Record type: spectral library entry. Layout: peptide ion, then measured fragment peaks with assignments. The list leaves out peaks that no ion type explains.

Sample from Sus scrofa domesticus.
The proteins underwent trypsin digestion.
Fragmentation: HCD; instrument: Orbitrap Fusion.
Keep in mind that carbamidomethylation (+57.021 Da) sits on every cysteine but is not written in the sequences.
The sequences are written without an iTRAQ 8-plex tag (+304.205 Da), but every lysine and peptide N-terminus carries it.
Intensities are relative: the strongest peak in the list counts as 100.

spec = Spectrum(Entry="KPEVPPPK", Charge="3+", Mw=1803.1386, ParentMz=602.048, ions=[(274.69, 22, "y2++"), (323.21, 68, "y3++"), (369.25, 100, "b1++"), (371.74, 29, "y4++"), (451.31, 100, "y1+"), (482.30, 68, "b3++"), (530.36, 8, "y2-H2O+"), (531.84, 23, "b4++"), (548.37, 86, "y2+"), (580.37, 15, "b5++"), (645.42, 70, "y3+"), (737.50, 51, "b1+"), (742.47, 73, "y4+"), (963.61, 16, "b3+")])
ID confidence: almost certain